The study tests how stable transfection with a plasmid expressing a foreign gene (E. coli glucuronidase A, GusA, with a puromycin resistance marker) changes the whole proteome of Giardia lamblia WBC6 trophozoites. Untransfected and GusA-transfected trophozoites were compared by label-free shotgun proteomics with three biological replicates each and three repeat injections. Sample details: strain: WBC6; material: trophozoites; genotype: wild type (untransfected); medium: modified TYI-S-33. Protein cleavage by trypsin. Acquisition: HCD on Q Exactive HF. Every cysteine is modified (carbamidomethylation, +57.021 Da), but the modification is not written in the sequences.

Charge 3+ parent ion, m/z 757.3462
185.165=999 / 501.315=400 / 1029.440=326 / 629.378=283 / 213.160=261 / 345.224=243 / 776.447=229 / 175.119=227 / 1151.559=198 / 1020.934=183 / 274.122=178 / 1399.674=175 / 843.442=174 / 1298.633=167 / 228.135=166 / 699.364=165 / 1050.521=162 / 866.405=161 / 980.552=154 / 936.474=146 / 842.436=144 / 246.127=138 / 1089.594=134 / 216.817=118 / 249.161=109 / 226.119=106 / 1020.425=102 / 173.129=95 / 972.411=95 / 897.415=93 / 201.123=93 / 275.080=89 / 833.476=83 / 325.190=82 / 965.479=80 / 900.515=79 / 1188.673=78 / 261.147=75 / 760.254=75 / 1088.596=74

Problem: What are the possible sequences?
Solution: VINCCSHTFTNCFQGVGIR (secure, 99%)

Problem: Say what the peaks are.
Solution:
a2	185.165
y5	501.315
y17++	1029.440
y6	629.378
b2	213.160
y3	345.224
y7	776.447
y1	175.119
y10	1151.559
y17-NH3++	1020.934
y12	1399.674
y11	1298.633
int IN	228.135
y9	1050.521
y8	936.474
y17-H2O++	1020.425
b8	972.411
int NC	275.080

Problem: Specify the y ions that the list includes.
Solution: y1, y3, y5, y6, y7, y8, y9, y10, y11, y12 and y17.

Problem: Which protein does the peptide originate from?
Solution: Putative Polynucleotide 3'-phosphatase / Polynucleotide 5'-hydroxy-kinase/Phosphatase (QR46_0155, A0A132P0L7), residues 43 to 61.

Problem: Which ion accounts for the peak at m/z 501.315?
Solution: The m/z 501.315 peak is y5, meaning the last 5 residues (GVGIR), charge 1+.

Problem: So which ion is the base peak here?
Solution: The peak at m/z 185.165 is a2: the first 2 residues (VI), charge 1+, minus CO.